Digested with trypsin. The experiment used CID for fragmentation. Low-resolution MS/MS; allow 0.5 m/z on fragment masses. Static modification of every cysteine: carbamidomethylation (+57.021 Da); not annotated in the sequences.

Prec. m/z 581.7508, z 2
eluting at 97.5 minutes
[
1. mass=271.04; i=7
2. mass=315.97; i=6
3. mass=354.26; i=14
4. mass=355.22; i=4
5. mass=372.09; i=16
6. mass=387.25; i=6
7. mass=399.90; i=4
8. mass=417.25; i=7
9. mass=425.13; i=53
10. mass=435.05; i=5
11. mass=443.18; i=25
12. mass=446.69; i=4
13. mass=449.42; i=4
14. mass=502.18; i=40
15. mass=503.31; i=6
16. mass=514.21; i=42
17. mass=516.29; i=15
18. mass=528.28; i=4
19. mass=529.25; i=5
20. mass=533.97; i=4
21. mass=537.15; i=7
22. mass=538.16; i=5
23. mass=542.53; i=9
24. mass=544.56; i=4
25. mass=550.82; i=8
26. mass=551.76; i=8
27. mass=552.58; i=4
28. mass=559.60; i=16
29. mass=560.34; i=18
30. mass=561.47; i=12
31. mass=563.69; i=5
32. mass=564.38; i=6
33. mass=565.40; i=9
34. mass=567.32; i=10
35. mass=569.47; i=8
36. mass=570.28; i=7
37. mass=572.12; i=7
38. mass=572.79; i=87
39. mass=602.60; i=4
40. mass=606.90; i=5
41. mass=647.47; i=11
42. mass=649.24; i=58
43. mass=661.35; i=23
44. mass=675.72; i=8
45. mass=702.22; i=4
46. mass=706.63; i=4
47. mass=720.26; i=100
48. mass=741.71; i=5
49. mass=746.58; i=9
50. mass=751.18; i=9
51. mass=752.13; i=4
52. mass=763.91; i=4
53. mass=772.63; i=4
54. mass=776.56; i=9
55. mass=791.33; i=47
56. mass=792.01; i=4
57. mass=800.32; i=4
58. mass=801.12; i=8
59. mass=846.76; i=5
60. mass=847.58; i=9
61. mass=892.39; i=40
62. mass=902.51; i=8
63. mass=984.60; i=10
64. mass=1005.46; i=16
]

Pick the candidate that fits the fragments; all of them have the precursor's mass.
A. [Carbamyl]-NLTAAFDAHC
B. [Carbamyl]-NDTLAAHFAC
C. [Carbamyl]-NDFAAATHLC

Answer: A
Match counts for b and y ions: 17 for A, 4 for B and 4 for C.

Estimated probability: 90%
Matched peaks: 720.26 [y6]; 572.79 [precursor-H2O 2+]; 649.24 [y5]; 425.13 [b4-H2O]; 791.33 [y7]; 514.21 [b5]; 502.18 [y4]; 892.39 [y8]; 443.18 [b4]; 661.35 [b6]; 1005.46 [y9]; 372.09 [b3]; 354.26 [b3-H2O]; 984.60 [b9]; 271.04 [b2]; 387.25 [y3]; 446.69 [y8 2+]; 702.22 [y6-H2O]